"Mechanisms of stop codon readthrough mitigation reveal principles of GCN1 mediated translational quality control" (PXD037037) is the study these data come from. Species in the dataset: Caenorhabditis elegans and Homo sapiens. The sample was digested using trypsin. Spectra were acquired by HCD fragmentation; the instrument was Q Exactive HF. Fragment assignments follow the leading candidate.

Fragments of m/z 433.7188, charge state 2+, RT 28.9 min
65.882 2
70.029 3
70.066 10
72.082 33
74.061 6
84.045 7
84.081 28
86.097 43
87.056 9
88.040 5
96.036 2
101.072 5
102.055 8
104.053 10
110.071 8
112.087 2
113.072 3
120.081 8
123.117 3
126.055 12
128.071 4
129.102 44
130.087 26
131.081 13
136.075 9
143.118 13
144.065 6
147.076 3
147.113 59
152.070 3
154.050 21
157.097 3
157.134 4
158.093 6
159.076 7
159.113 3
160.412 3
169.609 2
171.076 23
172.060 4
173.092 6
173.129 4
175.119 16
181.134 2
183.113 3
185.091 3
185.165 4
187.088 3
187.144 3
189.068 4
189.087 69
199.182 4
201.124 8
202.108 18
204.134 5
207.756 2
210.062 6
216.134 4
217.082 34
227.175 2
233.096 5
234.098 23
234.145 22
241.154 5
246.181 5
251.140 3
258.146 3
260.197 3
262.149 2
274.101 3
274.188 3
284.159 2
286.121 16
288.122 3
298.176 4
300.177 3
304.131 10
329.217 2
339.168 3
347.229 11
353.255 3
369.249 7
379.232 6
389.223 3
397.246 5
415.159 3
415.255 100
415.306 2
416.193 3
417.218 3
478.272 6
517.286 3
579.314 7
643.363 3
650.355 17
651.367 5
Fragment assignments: {"imm(T)": 74.061, "imm(E-H2O)": 84.045, "imm(K-NH3)": 84.081, "imm(L/I)": 86.097, "imm(E)": 102.055, "imm(M)": 104.053, "y1-H2O": 129.102, "y1-NH3": 130.087, "y1": 147.113, "a2": 189.087, "y2-H2O": 216.134, "b2": 217.082, "y2": 234.145, "internal ATM-H2O": 286.121, "b3": 288.122, "internal ATM": 304.131, "y3-H2O": 329.217, "y3": 347.229, "internal ATML": 417.218, "y4": 478.272, "y5": 579.314, "y6": 650.355}
Top candidate: SEATMLSK 0.99
Elemental formula: C35H63N9O14S
Calculated monoisotopic mass: 865.4215 Da
Precursor error: +1.8 ppm
Backbone bonds with an ion: 6 of 7
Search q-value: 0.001
Protein: Nicalin (nra-2, A5JYX8)
Protein positions: 443-450
Species: Caenorhabditis elegans
Residues whose order the peaks leave open: S1-E2